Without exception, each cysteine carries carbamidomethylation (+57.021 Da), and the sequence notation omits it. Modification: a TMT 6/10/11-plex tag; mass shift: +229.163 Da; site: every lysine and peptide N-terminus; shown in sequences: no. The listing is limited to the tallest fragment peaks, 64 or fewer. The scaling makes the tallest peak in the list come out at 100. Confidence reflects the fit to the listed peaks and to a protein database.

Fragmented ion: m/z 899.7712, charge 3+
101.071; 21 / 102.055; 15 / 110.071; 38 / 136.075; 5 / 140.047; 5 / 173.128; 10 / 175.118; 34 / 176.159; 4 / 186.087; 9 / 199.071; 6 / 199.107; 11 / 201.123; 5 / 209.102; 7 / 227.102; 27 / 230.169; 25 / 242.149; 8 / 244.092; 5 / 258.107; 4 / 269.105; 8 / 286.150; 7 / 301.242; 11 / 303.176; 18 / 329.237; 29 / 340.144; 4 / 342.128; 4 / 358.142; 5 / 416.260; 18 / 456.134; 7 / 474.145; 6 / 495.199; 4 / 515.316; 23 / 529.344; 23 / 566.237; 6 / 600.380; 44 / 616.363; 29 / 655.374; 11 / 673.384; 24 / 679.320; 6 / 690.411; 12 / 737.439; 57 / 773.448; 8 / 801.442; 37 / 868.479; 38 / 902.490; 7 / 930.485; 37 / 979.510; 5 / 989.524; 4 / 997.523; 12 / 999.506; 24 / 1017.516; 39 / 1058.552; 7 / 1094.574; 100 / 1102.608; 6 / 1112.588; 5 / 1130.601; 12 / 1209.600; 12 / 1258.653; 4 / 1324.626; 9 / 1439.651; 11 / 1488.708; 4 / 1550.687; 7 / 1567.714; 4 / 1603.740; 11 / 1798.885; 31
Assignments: 175.118 -> y1, 303.176 -> y2, 416.260 -> y3, 529.344 -> y4, 600.380 -> y5, 737.439 -> y6, 868.479 -> y7, 997.523 -> y8, 1094.574 -> y9, 1209.600 -> y10, 1324.626 -> y11, 1439.651 -> y12, 1567.714 -> y13, 329.237 -> b1, 515.316 -> b2, 616.363 -> b3, 673.384 -> b4, 801.442 -> b5, 930.485 -> b6, 1017.516 -> b7, 1130.601 -> b8, 1258.653 -> b9, 1488.708 -> b11, 1603.740 -> b12, 286.150 -> y2-NH3, 979.510 -> y8-H2O, 1550.687 -> y13-NH3, 655.374 -> b4-H2O, 999.506 -> b7-H2O, 1112.588 -> b8-H2O, 301.242 -> a1, 773.448 -> a5, 902.490 -> a6, 989.524 -> a7, 1102.608 -> a8, 173.128 -> int(SL-CO), 186.087 -> int(GQ), 199.107 -> int(PE-CO), 201.123 -> int(SL), 209.102 -> int(HA), 227.102 -> int(PE), 242.149 -> int(LQ), 244.092 -> int(QD), 258.107 -> int(QE), 269.105 -> int(MH), 340.144 -> int(MHA), 342.128 -> int(DPE), 358.142 -> int(PEM), 474.145 -> int(QDDD), 495.199 -> int(PEMH), 566.237 -> int(PEMHA), 679.320 -> int(PEMHAL), 101.071 -> immonium Q, 102.055 -> immonium E, 110.071 -> immonium H, 230.169 -> intact tag
Proposed peptide: VWTGQESLQDDDPEMHALIQR
Est. probability: 90%
Modifications: only the fixed ones
Calculated mass: 2696.3067 Da
Backbone bonds with an ion: 20 of 20
Source protein: glycine hydroxymethyltransferase (NEMVEDRAFT_v1g184037, A7S060)
Protein positions: 32-52
Species: Nematostella vectensis
Measured neutral mass: 2696.292 Da
Residues whose order the peaks leave open: none

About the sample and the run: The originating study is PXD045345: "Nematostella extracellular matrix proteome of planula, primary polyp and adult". Species: Nematostella vectensis. Conditions of this sample: material: decellularized mesoglea (extracellular matrix). Proteolytic enzyme: trypsin. Source instrument: Q Exactive.